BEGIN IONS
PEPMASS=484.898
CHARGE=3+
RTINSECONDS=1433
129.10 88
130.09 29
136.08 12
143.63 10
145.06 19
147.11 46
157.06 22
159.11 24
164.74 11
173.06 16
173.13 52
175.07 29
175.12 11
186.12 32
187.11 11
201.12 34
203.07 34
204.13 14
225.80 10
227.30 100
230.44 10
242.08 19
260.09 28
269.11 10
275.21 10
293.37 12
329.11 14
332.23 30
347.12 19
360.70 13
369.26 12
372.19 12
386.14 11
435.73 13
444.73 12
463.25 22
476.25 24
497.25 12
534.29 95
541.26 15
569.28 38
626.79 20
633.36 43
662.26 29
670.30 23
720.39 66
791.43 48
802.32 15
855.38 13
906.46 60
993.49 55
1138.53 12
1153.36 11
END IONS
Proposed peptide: ISDGSSDASVSDGKK
P(correct): 99%
Runners-up: -
Mods: none | Elemental formula: C57H97N17O27 | Calculated mass: 1451.6740 Da | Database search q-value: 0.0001
Labelled peaks: y1 147.11, y2 275.21, y3 332.23, y5 534.29, y6 633.36, y7 720.39, y7^2+ 360.70, y8 791.43, y9 906.46, y10 993.49, y10^2+ 497.25, y12^2+ 569.28, y13^2+ 626.79, y14^2+ 670.30, b2 201.12, b7 662.26, y1-H2O 129.10, y1-NH3 130.09, y9-H2O^2+ 444.73, a2 173.13, int GS 145.06, int SS-H2O 157.06, int SV-CO 159.11, int DG 173.06, int SS 175.07, int GK 186.12, int SV 187.11, int SD 203.07, int SDG-H2O 242.08, int SDG 260.09, int SDGS 347.12

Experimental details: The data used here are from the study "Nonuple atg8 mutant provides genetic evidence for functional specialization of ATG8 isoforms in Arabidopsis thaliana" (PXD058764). The origin of the sample is Arabidopsis thaliana. Proteins were digested with trypsin. Precursors were fragmented using HCD; instrument: Orbitrap Exploris 480.